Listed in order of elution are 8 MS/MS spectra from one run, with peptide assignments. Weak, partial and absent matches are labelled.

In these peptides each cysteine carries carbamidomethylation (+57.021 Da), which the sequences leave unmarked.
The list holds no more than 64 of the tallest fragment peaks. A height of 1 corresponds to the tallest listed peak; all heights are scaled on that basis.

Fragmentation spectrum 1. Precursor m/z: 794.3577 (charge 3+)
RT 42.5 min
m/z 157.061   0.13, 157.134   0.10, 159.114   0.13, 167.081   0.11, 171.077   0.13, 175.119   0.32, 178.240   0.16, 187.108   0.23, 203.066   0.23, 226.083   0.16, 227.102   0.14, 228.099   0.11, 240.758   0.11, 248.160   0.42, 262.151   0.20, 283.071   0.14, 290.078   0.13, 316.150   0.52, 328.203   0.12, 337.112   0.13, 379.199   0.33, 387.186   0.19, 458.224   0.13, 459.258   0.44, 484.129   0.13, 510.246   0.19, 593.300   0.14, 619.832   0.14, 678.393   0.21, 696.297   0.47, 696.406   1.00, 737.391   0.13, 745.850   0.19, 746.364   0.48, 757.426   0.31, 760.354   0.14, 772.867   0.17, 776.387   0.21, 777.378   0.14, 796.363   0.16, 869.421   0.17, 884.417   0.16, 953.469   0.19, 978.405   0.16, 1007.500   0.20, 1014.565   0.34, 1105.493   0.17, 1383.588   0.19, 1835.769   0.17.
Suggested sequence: SDIAAAQQSGM[+15.9949]SLSNS[+79.9663]KVMMTK [60%] / SDIAAAQQSGM[+15.9949]SLS[+79.9663]NSKVMMTK [30%]
The peaks do not settle the modification site.
Protein: Septin 8 (Septin8, B1AQZ0)
Identified fragments for the leading candidate: 203.066 [b2] | 248.160 [y2] | 316.150 [b3] | 379.199 [y3] | 387.186 [b4] | 458.224 [b5] | 510.246 [y4] | 1007.500 [y9-98] | 1835.769 [y16-17]

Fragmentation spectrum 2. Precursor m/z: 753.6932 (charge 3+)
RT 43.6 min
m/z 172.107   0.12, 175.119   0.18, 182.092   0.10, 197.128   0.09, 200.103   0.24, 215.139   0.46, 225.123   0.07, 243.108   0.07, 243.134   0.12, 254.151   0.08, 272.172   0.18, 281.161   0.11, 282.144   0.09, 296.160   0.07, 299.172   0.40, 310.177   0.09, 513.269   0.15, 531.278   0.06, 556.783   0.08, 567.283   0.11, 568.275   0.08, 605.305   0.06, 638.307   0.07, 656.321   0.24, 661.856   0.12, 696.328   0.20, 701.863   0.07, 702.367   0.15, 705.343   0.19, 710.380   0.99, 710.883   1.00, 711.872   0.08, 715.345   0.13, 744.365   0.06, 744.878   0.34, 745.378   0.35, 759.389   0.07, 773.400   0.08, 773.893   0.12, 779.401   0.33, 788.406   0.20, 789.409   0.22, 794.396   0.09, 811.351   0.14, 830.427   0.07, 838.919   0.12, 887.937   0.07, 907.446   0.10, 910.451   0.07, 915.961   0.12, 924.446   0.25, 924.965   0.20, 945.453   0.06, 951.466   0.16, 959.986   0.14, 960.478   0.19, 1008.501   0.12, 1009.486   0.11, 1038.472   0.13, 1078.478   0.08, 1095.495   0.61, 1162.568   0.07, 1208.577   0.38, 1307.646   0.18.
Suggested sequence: ELAGNTSS[+79.9663]PPLSPGRPSPMQR [90%] / ELAGNTS[+79.9663]SPPLSPGRPSPMQR [5%]
The peaks do not settle the modification site.
Formula: C91H152N29O34PS
Theoretical neutral mass: 2258.0515 Da
Protein: BCL11 transcription factor A (Bcl11a, Q9QYE3)
Order taken from the database: E1-L2, A3-S8, P10-L11, P13-R15, P16-S17, P18-Q20
Identified fragments for the leading candidate: 175.119 [y1] | 215.139 [a2] | 225.123 [b2-18] | 243.108 [internal-AGN] | 243.134 [b2] | 282.144 [internal-PSP] | 296.160 [b3-18] | 513.269 [y9(2+)] | 531.278 [y4] | 556.783 [y10(2+)] | 568.275 [b6-18] | 661.856 [y12(2+)] | 701.863 [y13-17(2+)] | 710.380 [y13(2+)] | 710.883 [y13(2+) 13C] | 715.345 [y6] | 788.406 [y15-98(2+)] | 838.919 [y16-98(2+)] | 959.986 [y19-98(2+)] | 1008.501 [y9-17]

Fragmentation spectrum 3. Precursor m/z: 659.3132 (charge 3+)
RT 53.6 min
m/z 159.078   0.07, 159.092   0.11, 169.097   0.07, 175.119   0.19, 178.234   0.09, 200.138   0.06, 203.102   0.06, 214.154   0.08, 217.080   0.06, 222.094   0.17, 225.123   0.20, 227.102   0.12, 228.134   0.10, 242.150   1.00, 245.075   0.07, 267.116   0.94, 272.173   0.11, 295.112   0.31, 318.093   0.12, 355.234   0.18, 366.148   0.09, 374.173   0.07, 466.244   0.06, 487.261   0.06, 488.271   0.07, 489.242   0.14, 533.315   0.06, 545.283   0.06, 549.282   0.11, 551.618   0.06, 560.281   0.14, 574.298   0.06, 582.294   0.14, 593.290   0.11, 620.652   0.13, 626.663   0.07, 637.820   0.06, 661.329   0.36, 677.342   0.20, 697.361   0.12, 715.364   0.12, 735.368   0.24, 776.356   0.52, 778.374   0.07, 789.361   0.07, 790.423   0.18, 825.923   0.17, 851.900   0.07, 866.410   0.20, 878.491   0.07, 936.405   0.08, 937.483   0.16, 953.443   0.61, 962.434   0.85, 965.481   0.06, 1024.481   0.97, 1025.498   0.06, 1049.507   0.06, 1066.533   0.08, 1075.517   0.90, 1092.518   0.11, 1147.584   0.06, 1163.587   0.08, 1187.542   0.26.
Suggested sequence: ASS[+79.9663]PRPHPEFLQTLCR [85%]
Formula: C82H131N26O27PS
Theoretical neutral mass: 1974.9135 Da
Protein: Integrator complex assembly factor BRAT1 (Brat1, Q8C3R1)
Order taken from the database: A1-S2, P4-H7, T13-C15
Identified fragments: 159.078 [b2] | 175.119 [y1] | 549.282 [y4] | 582.294 [y9(2+)] | 626.663 [p-98(3+)] | 677.342 [y5] | 715.364 [b7-98] | 790.423 [y6] | 825.923 [y13(2+)] | 937.483 [y7] | 1049.507 [y8-17] | 1066.533 [y8] | 1163.587 [y9]
Apparently also in the isolation window: LQIWDTAGQER (2+), giving 242.150 [b2] | 355.234 [b3] | 489.242 [y4] | 560.281 [y5] | 661.329 [y6] | 776.356 [y7] | 962.434 [y8] | 1075.517 [y9]

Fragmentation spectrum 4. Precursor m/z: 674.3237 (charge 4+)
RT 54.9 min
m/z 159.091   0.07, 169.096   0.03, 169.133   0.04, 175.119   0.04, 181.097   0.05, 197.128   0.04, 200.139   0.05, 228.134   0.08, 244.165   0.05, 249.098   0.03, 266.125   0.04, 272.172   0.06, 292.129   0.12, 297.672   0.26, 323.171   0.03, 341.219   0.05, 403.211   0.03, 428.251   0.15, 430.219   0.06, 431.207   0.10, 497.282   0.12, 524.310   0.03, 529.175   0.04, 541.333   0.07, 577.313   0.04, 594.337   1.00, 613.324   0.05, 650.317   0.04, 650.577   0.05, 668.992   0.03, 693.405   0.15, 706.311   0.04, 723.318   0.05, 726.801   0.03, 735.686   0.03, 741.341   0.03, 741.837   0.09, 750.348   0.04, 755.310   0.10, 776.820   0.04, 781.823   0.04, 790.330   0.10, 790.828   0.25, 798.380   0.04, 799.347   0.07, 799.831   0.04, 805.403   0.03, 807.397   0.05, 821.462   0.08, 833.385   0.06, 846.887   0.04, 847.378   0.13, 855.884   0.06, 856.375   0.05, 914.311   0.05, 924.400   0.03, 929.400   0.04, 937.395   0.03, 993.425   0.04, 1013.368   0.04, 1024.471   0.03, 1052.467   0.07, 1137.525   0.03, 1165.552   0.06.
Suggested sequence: QHS[+79.9663]LPSSEHLGTDGALYQVPPQPR [45%] / QHSLPSS[+79.9663]EHLGTDGALYQVPPQPR [20%] / QHSLPSSEHLGT[+79.9663]DGALYQVPPQPR [15%] / QHSLPS[+79.9663]SEHLGTDGALYQVPPQPR [10%]
The peaks do not settle the modification site.
Protein: NCK-interacting protein with SH3 domain (Nckipsd, Q9ESJ4)
Identified fragments for the leading candidate: 169.133 [internal-VP-28] | 175.119 [y1] | 197.128 [internal-VP] | 200.139 [internal-QV-28] | 228.134 [internal-QV] | 249.098 [b2-17] | 266.125 [b2] | 272.172 [y2] | 292.129 [internal-YQ] | 297.672 [y5(2+)] | 323.171 [internal-PPQ] | 497.282 [y4] | 529.175 [b4-17] | 577.313 [y5-17] | 594.337 [y5] | 693.405 [y6] | 726.801 [b13-17(2+)] | 750.348 [b15-98(2+)] | 755.310 [b14-17(2+)] | 790.330 [b15-18(2+)] | 790.828 [b15-17(2+)] | 799.347 [b15(2+)] | 821.462 [y7] | 847.378 [b16-17(2+)] | 855.884 [b16(2+)]

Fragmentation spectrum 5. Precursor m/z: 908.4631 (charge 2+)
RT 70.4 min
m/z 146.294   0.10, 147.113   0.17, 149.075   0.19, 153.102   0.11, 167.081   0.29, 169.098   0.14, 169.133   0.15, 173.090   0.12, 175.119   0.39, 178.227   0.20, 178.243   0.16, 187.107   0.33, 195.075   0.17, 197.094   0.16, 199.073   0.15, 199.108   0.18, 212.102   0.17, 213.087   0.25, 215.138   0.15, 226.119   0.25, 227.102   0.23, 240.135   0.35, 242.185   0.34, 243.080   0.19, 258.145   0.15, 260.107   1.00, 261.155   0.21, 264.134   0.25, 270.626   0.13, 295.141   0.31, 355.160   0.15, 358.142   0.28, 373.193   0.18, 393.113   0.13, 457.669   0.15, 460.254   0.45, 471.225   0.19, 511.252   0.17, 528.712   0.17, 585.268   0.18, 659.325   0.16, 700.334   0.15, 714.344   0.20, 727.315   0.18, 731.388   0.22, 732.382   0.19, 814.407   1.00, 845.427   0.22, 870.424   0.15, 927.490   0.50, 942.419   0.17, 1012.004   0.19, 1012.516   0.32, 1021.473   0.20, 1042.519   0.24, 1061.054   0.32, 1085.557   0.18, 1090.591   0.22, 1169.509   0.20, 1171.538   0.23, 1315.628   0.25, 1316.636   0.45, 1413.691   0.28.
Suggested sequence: MQLKPMEINPEMLNK [99%]
Formula: C78H134N20O23S3
Theoretical neutral mass: 1814.9093 Da
Protein: Ubiquitin carboxyl-terminal hydrolase isozyme L1 (Uchl1, Q9R0P9)
Order taken from the database: M1-Q2, P5-I8, P10-L13
Identified fragments: 147.113 [y1] | 243.080 [b2-17] | 260.107 [b2] | 261.155 [y2] | 373.193 [b3] | 714.344 [y6-17] | 731.388 [y6] | 845.427 [y7] | 1085.557 [b9] | 1315.628 [y11]

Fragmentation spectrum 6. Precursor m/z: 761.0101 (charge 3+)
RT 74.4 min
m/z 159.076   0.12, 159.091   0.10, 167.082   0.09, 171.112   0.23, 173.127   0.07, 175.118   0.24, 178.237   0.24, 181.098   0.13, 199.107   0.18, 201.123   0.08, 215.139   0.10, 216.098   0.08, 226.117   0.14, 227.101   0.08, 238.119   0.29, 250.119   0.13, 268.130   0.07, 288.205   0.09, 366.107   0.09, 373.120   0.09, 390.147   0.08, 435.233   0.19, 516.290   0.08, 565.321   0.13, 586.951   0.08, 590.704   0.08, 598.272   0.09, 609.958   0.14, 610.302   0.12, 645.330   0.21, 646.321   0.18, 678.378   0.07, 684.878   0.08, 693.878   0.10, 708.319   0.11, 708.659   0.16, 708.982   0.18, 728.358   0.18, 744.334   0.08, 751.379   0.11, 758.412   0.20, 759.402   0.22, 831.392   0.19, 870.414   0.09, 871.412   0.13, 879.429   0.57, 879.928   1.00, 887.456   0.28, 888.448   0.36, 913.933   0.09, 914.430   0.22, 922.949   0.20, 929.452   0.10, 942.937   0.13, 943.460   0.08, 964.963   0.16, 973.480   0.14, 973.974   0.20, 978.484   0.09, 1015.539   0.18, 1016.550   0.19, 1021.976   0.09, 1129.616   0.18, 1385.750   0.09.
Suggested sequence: SAPTS[+79.9663]PCDQELKELENNIR [65%] / S[+79.9663]APTSPCDQELKELENNIR [20%] / SAPT[+79.9663]SPCDQELKELENNIR [10%]
The peaks do not settle the modification site.
Protein: Protein kinase C epsilon type (Prkce, P16054)
Identified fragments for the leading candidate: 159.076 [b2] | 175.118 [y1] | 238.119 [b3-18] | 288.205 [y2] | 366.107 [internal-PTS[+79.9663]] | 373.120 [internal-PCD] | 435.233 [y7-18(2+)] | 516.290 [y4] | 645.330 [y5] | 708.319 [y17(3+)] | 708.659 [y17(3+) 13C] | 728.358 [p-98(3+)] | 758.412 [y6] | 870.414 [y14-18(2+)] | 879.429 [y14(2+)] | 879.928 [y14(2+) 13C] | 887.456 [y7] | 913.933 [y15-98(2+)] | 1015.539 [y8] | 1016.550 [y8 13C] | 1385.750 [y11]

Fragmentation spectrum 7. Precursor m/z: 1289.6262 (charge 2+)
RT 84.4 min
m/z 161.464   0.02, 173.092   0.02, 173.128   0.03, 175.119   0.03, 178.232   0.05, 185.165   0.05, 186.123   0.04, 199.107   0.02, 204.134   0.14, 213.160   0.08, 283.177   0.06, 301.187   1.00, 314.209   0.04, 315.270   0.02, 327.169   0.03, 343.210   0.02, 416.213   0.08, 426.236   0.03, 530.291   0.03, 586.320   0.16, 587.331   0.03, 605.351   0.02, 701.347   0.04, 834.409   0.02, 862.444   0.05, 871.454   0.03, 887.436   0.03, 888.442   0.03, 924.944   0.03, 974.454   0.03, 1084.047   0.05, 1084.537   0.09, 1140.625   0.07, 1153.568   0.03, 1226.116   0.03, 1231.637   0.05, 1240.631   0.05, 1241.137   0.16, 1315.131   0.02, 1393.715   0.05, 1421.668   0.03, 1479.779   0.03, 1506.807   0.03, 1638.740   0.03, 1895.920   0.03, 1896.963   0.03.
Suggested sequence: VLTPTQVMNRPSS[+79.9663]ISWDGLDPGK [55%] / VLTPTQVMNRPS[+79.9663]SISWDGLDPGK [40%]
The peaks do not settle the modification site.
Protein: Phosphatidylethanolamine-binding protein 1 (Pebp1, P70296)
Identified fragments for the leading candidate: 185.165 [a2] | 186.123 [y2-18] | 199.107 [internal-TP] | 204.134 [y2] | 213.160 [b2] | 283.177 [y3-18] | 301.187 [y3] | 314.209 [b3] | 327.169 [internal-PTQ] | 416.213 [y4] | 426.236 [internal-PTQV] | 586.320 [y6] | 701.347 [y7] | 887.436 [y8] | 888.442 [y8 13C] | 974.454 [y9] | 1084.047 [y20-98(2+)] | 1140.625 [b10] | 1240.631 [p-98(2+)] | 1393.715 [b13-98] | 1506.807 [b14-98]

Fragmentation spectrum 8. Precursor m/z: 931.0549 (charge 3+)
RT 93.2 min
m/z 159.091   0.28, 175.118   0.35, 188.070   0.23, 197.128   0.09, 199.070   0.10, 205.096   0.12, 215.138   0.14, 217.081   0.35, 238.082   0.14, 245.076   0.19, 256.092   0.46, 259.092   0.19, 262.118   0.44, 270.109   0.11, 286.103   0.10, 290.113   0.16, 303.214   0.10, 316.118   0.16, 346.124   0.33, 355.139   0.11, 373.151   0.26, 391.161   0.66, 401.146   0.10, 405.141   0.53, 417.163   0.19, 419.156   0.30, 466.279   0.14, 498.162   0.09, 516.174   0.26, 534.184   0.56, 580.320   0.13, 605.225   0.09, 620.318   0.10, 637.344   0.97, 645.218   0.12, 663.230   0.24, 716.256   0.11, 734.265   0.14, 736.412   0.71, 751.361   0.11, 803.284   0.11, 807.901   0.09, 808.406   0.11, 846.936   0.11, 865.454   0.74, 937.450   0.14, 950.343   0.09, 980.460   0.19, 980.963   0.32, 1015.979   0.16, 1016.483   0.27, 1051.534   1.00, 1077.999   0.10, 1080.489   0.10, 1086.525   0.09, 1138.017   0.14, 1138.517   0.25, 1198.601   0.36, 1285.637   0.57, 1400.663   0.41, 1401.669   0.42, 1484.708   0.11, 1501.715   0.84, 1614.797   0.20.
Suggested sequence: [+42.0106]-SGS[+79.9663]YDEASEEITDSFWEVGNYKR [75%] / [+42.0106]-S[+79.9663]GSYDEASEEITDSFWEVGNYKR [25%]
The peaks do not settle the modification site.
Protein: Protein kinase C and casein kinase substrate in neurons protein 1 (Pacsin1, Q61644)
Identified fragments for the leading candidate: 159.091 [Imm-W] | 175.118 [y1] | 197.128 [internal-IT-18] | 199.070 [internal-SE-18] | 215.138 [internal-IT] | 217.081 [internal-SE] | 245.076 [internal-DE] | 256.092 [b3-98] | 259.092 [internal-EE] | 303.214 [y2] | 316.118 [internal-DEA] | 346.124 [internal-SEE] | 417.163 [internal-EASE] | 419.156 [b4-98] | 466.279 [y3] | 534.184 [b5-98] | 580.320 [y4] | 620.318 [y5-17] | 637.344 [y5] | 663.230 [b6-98] | 734.265 [b7-98] | 736.412 [y6] | 751.361 [y12(2+)] | 807.901 [y13(2+)] | 808.406 [y13(2+) 13C] | 865.454 [y7] | 950.343 [b9-98] | 980.460 [y16(2+)] | 980.963 [y16(2+) 13C] | 1015.979 [y17(2+)] | 1016.483 [y17(2+) 13C] | 1051.534 [y8] | 1138.017 [y19(2+)] | 1138.517 [y19(2+) 13C] | 1198.601 [y9] | 1285.637 [y10] | 1400.663 [y11] | 1401.669 [y11 13C] | 1501.715 [y12] | 1614.797 [y13]

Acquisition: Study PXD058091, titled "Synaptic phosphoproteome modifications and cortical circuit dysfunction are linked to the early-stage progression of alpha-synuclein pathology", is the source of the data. Source organism: Mus musculus. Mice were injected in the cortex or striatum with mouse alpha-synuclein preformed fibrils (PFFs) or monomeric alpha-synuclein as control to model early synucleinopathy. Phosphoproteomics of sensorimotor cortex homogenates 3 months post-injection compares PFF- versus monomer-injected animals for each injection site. The peptides result from digestion with trypsin. Peptides were fragmented with HCD and the spectra were recorded on Orbitrap Fusion Lumos.